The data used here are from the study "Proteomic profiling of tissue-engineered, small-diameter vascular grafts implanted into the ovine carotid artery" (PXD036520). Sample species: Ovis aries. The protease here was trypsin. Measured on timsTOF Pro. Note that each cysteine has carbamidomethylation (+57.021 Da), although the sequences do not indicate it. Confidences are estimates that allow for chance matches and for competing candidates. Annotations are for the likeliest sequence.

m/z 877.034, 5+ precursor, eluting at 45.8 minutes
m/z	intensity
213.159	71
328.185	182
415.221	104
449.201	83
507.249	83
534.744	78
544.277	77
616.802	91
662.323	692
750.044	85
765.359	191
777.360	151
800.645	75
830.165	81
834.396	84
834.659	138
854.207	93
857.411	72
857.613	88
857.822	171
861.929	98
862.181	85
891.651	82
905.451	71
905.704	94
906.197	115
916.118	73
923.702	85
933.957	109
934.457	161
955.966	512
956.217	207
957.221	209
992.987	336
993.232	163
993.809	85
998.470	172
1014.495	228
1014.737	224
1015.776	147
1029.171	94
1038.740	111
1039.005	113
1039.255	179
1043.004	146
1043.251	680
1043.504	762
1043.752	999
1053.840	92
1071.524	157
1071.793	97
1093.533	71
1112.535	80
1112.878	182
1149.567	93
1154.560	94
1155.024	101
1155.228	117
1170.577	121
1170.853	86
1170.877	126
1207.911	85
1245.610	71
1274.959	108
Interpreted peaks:
| m/z | ion |
|---|---|
| 213.16 | b2 |
| 328.19 | b3 |
| 415.22 | b4 |
| 507.25 | y8 2+ |
| 544.28 | b5-H2O |
| 662.32 | y5 |
| 765.36 | y12 2+ |
| 777.36 | y6 |
| 998.47 | y16 2+ |
| 1154.56 | y19 2+ |
Call: VLDSFSNGVQHLDDLKGTFAQLSELHCDKLHVDPENFR, tentative, 60%